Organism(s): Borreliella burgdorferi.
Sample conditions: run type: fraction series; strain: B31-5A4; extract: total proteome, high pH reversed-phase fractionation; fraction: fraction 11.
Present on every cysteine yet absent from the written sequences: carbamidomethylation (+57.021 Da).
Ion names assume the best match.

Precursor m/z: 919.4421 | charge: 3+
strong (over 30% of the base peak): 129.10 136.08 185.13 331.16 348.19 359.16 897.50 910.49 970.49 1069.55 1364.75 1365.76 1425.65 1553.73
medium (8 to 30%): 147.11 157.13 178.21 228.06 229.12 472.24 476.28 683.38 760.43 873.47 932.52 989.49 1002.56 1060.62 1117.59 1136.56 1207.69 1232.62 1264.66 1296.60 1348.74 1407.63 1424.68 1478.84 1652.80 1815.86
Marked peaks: no assignments
Candidate peptides: unknown
Measured neutral mass: 2755.304 Da